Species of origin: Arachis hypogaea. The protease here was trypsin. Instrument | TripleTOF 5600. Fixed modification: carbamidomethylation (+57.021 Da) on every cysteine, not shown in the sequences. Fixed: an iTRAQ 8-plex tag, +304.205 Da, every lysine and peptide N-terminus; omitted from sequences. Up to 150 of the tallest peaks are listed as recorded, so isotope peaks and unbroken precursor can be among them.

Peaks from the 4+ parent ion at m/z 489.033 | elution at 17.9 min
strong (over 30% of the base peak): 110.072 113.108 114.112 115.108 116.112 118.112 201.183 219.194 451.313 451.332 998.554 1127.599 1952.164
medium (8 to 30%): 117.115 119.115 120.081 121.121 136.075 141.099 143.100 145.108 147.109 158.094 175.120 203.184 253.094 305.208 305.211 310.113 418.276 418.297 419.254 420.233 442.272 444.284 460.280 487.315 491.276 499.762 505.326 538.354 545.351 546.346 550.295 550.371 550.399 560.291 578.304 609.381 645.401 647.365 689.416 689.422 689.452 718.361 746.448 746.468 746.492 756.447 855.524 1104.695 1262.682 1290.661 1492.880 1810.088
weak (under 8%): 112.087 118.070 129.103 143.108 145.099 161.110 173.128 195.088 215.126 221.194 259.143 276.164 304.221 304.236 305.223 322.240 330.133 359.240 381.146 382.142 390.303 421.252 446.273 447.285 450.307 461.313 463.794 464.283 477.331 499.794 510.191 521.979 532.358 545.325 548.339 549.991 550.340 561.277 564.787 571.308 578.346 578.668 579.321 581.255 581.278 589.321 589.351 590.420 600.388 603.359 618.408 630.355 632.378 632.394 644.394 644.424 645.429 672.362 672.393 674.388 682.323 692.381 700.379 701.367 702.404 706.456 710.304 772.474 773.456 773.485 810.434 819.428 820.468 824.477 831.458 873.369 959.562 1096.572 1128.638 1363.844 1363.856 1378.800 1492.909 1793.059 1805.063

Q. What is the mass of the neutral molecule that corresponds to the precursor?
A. 1952.103 Da, obtained as 4 × (m/z − 1.00728).

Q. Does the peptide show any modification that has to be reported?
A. The answer is no.

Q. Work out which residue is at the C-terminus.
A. Lysine [K].

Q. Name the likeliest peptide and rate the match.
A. ISLAGHDEYIVK
Probability: 99%

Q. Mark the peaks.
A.
m/z 451.313: y1
m/z 1127.599: b8
m/z 113.108: tag reporter
m/z 998.554: b7
m/z 118.112: tag reporter
m/z 116.112: tag reporter
m/z 115.108: tag reporter
m/z 114.112: tag reporter
m/z 110.072: immonium H
m/z 117.115: tag reporter
m/z 136.075: immonium Y
m/z 418.297: b1
m/z 1290.661: b9
m/z 305.211: tag ion
m/z 119.115: tag reporter
m/z 746.468: b5
m/z 689.452: b4
m/z 505.326: b2
m/z 121.121: tag reporter
m/z 442.272: b6^2+
m/z 310.113: int(GHD)
m/z 487.315: b2-18
m/z 618.408: b3
m/z 590.420: a3
m/z 477.331: a2
m/z 390.303: a1

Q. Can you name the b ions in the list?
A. b1, b2, b3, b4, b5, b6, b7, b8 and b9.

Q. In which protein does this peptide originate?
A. Ketol-acid reductoisomerase, chloroplastic (Ahy_A08g039902, A0A445BXM8), residues 95 to 106; the same sequence is also encoded elsewhere (other genes: 3).